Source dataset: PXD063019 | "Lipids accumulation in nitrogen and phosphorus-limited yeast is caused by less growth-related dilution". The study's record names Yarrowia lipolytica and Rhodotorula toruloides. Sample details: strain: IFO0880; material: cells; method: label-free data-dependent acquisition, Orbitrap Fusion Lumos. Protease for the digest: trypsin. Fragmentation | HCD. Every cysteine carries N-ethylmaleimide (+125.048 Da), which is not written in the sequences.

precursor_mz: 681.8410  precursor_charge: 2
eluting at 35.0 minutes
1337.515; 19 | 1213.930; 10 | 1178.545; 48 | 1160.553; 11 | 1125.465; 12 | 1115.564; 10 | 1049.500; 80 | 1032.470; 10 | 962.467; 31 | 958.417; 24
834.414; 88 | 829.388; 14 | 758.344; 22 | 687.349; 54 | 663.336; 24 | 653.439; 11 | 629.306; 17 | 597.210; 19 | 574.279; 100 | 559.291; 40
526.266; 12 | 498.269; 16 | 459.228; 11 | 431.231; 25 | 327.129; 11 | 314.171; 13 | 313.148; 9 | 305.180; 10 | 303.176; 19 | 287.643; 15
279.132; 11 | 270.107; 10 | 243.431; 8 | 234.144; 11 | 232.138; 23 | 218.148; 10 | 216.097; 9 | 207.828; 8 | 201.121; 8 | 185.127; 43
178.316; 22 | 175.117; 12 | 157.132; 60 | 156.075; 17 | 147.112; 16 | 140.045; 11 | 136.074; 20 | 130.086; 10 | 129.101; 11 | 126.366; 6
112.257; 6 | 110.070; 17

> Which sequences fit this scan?
ALESQFQQQAGR
Confidence: 99%

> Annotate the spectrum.
157.132: a2, 175.117: y1, 185.127: b2, 216.097: internal-SQ, 232.138: y2, 303.176: y3, 314.171: b3, 431.231: y4, 559.291: y5, 687.349: y6, 834.414: y7, 962.467: y8, 1032.470: y9-NH3, 1049.500: y9, 1160.553: y10-H2O, 1178.545: y10

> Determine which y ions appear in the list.
y1, y2, y3, y4, y5, y6, y7, y8, y9 and y10.

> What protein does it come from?
Sulfate adenylyltransferase (MET3, A0A061AY81, Rhodotorula toruloides), residues 416 to 427 (other genes whose proteins hold it: 1).